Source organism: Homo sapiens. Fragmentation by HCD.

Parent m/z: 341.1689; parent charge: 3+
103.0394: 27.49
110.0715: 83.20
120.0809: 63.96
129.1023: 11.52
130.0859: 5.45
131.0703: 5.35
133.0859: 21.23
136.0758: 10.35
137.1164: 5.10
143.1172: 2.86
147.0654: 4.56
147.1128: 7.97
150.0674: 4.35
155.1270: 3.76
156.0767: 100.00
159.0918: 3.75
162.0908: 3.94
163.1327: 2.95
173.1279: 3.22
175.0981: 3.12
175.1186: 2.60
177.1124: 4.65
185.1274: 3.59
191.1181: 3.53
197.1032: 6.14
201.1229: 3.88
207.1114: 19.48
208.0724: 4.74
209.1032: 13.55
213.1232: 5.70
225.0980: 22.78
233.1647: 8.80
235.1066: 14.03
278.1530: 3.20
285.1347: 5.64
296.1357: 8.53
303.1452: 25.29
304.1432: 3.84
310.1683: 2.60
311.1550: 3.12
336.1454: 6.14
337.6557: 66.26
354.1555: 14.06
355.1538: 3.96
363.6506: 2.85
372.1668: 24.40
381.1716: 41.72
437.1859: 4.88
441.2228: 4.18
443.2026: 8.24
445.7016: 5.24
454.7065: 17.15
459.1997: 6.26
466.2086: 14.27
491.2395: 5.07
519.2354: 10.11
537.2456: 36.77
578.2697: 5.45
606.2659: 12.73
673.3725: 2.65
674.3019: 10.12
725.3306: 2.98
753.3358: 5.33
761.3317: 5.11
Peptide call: IFSHAYFH [99%]
Formula: C51H64N12O11
Calculated monoisotopic mass: 1020.4818 Da
Precursor error: +3.0 ppm
Matched intensity: 73%
Stretches of unproven order: none
Fragment assignments: imm(H) 110.07, imm(F) 120.08, imm(Y) 136.08, y1 156.08, int. SH-CO 197.10, int. FS-CO 207.11, int. HA 209.10, int. SH 225.10, a2 233.16, int. FS 235.11, y2-H2O 285.13, int. SHA 296.14, y2 303.15, y5²⁺ 337.66, y6-H2O²⁺ 372.17, y6²⁺ 381.17, int. FSHA 443.20, y7-H2O²⁺ 445.70, y7²⁺ 454.71, int. SHAY 459.20, y3 466.21, y4-H2O 519.24, y4 537.25, y5 674.30, y6 761.33